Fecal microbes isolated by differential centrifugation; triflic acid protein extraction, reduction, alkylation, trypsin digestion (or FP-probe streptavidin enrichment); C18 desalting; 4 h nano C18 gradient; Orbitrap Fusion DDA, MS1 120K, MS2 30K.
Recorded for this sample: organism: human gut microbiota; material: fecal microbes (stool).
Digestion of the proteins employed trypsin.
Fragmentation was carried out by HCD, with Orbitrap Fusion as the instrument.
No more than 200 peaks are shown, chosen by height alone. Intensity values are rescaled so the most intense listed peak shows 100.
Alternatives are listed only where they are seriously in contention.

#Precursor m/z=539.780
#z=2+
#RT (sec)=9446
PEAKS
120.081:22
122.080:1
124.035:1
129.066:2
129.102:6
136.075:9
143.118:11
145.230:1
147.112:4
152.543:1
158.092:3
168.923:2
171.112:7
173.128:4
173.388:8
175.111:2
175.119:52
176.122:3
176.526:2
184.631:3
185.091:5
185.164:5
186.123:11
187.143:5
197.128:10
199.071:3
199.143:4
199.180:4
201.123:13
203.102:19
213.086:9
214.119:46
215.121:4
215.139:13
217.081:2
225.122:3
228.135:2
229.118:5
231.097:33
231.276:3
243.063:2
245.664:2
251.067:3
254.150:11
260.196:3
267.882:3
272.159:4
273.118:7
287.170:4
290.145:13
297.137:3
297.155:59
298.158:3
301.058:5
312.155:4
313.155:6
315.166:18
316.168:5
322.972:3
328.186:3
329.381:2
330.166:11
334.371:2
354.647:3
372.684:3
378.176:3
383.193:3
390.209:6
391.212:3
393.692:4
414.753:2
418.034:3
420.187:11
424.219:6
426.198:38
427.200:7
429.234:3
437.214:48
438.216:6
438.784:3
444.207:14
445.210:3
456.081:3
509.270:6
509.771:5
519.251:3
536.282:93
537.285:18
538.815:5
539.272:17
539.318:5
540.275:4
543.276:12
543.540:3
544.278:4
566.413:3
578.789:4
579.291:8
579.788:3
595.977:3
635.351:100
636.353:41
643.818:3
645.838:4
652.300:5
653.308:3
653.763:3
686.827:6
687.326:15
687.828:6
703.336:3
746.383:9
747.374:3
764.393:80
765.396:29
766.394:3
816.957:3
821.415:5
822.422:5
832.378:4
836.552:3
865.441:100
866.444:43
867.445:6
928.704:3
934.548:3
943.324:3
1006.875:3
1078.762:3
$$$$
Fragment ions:
- imm. F, 120.081
- y_1-NH3, 158.092
- y_1, 175.119
- y_1 iso1, 176.122
- a_2, 186.123
- IT-CO internal, 187.143
- IT-H2O internal, 197.128
- VV internal, 199.143
- EV-CO internal, 201.123
- TE-CO internal, 203.102
- TE-H2O internal, 213.086
- b_2, 214.119
- b_2 iso1, 215.121
- IT internal, 215.139
- EV internal, 229.118
- TE internal, 231.097
- y_2-NH3, 273.118
- a_3, 287.170
- y_2, 290.145
- b_3-H2O, 297.155
- b_3-H2O iso1, 298.158
- TEV-H2O internal, 312.155
- b_3, 315.166
- b_3 iso1, 316.168
- EVV internal, 328.186
- TEV internal, 330.166
- y_3-NH3, 420.187
- y_7-H2O++, 424.219
- b_4-H2O, 426.198
- b_4-H2O iso1, 427.200
- TEVV internal, 429.234
- y_3, 437.214
- y_3 iso1, 438.216
- b_4, 444.207
- b_4 iso1, 445.210
- y_4-NH3, 519.251
- y_4, 536.282
- y_4 iso1, 537.285
- b_5, 543.276
- b_5 iso1, 544.278
- y_5, 635.351
- y_5 iso1, 636.353
- y_6-H2O, 746.383
- y_6, 764.393
- y_6 iso1, 765.396
- y_6 iso2, 766.394
- y_7, 865.441
- y_7 iso1, 866.444
- y_7 iso2, 867.445
Proposed peptides:
  [Carbamyl]-GITEVVFDR - probable, 90%
Modified residues: carbamylation on the N-terminus; Monoisotopic mass: 1077.5455 Da; Cleavages seen: 7 of 8; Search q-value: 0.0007